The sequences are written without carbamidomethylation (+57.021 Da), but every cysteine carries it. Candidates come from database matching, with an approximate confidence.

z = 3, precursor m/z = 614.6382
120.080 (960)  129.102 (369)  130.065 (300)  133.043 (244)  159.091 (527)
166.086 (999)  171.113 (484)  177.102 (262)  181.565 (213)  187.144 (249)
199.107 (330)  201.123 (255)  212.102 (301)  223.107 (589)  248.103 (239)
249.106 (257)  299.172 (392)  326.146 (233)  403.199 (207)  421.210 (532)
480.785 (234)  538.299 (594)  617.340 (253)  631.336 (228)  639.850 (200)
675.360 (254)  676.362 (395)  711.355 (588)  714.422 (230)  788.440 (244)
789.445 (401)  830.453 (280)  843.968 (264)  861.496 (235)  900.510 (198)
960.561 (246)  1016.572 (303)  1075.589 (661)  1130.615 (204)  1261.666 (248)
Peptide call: TKRSIQFVDWCPTGF - very strong
Precursor error: -0.1 ppm; Intensity explained: 59%; Observed mass: 1840.893 Da; Specificity: one end was not made by the enzyme
Ion assignments: F immonium 120.080, C(cam) immonium 133.043, W immonium 159.091, y1 166.086, int PT-CO 171.113, int PT 199.107, int SI 201.123, y2 223.107, y4-H2O 403.199, y4 421.210, b8 2+ 480.785, b9 2+ 538.299, b10 2+ 631.336, b11 2+ 711.355, b6 714.422, b7 861.496, b8 960.561, b9 1075.589, b10 1261.666

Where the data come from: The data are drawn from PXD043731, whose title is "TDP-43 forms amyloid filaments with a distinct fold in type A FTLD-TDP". Species sampled: Homo sapiens. Proteolysis: chymotrypsin. Fragmentation by HCD; spectra measured on Orbitrap Eclipse.